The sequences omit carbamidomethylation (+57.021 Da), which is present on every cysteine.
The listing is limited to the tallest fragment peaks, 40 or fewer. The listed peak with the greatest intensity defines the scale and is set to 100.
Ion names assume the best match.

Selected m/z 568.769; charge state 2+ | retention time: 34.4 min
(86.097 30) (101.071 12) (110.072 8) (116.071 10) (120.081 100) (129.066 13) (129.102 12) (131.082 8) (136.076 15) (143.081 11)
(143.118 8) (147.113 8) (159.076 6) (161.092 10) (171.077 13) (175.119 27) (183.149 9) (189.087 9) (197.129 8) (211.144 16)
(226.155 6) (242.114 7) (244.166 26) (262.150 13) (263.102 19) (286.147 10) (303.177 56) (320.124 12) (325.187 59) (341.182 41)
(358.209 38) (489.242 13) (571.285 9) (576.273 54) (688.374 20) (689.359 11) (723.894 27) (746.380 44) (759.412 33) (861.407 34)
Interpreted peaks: y1 +R 175.119 | y2 +Q 303.177 | y4 +AD 489.242 | y5 +S 576.273 | y6 +L 689.359 | y7 +G 746.380 | y8 +D 861.407 | b2 +GA 129.066 | a2 101.071 | int SA-CO 131.082 | int SA 159.076 | int FD 263.102 | int FDG 320.124 | imm(L/I) 86.097 | imm(F) 120.081
Possible peptides:
- GAFDGLSADQR - 99%
Share of listed intensity explained: 51% | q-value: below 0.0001 | Protein match: Uncharacterized protein (FRAAL2310, Q0RND0) | Location: 12-22 | Species: Frankia alni

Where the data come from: The biological material was derived from Frankia alni ACN14a. The sample: strain: ACN14a. Digested with trypsin. Acquisition instrument: Q Exactive.